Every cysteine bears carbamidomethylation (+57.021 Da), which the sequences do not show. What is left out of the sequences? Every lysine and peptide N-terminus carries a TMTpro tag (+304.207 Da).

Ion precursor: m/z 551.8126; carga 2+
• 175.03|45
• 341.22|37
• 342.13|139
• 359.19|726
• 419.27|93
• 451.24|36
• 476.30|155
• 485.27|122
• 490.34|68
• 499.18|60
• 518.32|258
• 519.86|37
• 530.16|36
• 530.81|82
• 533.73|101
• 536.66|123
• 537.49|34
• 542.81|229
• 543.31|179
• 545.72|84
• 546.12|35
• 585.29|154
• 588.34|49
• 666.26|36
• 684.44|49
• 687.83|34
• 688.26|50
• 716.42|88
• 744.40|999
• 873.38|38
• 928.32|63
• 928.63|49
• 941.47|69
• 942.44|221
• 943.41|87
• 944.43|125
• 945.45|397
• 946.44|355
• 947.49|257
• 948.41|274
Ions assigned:
y1 +R: 175.03
y3 +PS: 359.19
y5 +PE: 585.29
y6 +V: 684.44
b1 +N: 419.27
b2 +V: 518.32
b4 +PE: 744.40
b6 +PS: 928.63
y3-H2O: 341.22
y3-NH3: 342.13
y6-H2O: 666.26
a2: 490.34
a4: 716.42
prec-H2O 2+: 542.81
First choice: NVPEPSR
Probability correct: 0.60
Alternatives: n/a

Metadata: The biological source of the sample is Streptomyces formicae. Recorded for this sample: material: whole-cell biomass; medium: SFM agar; time: 5 days growth. Peptides were generated by digestion with trypsin. The spectra come from Orbitrap Eclipse, and fragmentation was by CID. Low-resolution MS/MS; allow 0.5 m/z on fragment masses.